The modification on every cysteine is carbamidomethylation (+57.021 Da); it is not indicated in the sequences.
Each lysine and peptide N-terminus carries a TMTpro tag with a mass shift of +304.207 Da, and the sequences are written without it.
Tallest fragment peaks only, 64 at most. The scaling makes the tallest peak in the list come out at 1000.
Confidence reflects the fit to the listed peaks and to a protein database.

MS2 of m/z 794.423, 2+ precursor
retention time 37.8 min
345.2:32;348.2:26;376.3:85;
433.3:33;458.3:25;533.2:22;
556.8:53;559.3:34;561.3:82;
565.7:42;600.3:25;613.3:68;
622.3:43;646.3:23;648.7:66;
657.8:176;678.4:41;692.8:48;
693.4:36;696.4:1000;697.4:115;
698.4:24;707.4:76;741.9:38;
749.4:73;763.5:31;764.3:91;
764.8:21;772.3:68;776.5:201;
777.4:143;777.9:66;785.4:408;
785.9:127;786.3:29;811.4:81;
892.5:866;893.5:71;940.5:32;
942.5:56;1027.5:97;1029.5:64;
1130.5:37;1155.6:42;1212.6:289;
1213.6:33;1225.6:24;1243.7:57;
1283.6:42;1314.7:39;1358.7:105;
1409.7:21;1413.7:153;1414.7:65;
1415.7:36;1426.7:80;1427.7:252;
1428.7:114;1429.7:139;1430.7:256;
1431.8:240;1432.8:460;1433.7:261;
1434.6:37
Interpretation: AGQSEDHTIAVR
Estimated confidence: very high
Bonds covered: 11 of 11
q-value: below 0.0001
From protein: Enoyl-CoA hydratase (KY5_5250c, A0A291QFD4)
Protein's organism: Streptomyces formicae
Neutral mass: 1586.831 Da
Stretches of unproven order: none
Fragment ions: 345.2: y(3) | 348.2: a(1) | 376.3: b(1) | 433.3: b(2) | 458.3: y(4) | 559.3: y(5) | 561.3: b(3) | 657.8: b(10)++ | 678.4: y(6)-H2O | 696.4: y(6) | 697.4: y(6) isotope | 749.4: a(5) | 777.4: b(5) | 785.4: parent-H2O++ | 811.4: y(7) | 892.5: b(6) | 893.5: b(6) isotope | 940.5: y(8) | 1027.5: y(9) | 1029.5: b(7) | 1130.5: b(8) | 1155.6: y(10) | 1212.6: y(11) | 1213.6: y(11) isotope | 1225.6: b(9)-H2O | 1243.7: b(9) | 1314.7: b(10) | 1413.7: b(11) | 1414.7: b(11) isotope

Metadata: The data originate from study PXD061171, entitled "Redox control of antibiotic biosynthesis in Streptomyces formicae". Species of origin: Streptomyces formicae. Experimental condition: material: whole-cell biomass; medium: SFM agar; time: 5 days growth. Proteins were cut into peptides with trypsin. These are CID spectra acquired on Orbitrap Eclipse. Fragment m/z values are accurate only to about 0.5.